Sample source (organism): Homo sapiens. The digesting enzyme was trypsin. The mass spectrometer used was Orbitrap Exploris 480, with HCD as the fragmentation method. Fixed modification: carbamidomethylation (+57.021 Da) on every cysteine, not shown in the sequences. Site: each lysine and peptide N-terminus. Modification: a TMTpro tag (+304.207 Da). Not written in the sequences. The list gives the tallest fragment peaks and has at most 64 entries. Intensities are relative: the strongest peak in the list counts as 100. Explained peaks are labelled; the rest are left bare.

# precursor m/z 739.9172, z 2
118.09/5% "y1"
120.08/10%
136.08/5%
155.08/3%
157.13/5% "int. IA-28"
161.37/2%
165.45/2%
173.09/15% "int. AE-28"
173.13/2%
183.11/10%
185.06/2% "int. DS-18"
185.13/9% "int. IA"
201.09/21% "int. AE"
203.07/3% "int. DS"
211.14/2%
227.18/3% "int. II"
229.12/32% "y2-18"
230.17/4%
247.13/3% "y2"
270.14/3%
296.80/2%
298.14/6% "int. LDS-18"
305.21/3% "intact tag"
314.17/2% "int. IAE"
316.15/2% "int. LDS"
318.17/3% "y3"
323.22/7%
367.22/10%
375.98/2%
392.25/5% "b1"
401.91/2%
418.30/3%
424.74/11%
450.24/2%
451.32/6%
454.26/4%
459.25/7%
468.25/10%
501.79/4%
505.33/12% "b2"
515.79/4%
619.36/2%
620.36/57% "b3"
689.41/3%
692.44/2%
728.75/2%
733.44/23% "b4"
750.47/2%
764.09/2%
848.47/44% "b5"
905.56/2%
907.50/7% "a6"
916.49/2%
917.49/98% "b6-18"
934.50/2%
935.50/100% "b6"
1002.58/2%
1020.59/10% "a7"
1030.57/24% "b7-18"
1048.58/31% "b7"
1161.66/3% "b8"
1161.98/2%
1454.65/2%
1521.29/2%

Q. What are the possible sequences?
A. SLDLDSIIAEV
Match probability: 99%

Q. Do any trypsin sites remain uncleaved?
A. Count: 0.

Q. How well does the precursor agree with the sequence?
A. m/z (calc) = 739.9173; error = -0.1 ppm.

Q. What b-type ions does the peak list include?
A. b1, b2, b3, b4, b5, b6, b7 and b8.

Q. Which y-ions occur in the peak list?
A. y1, y2 and y3.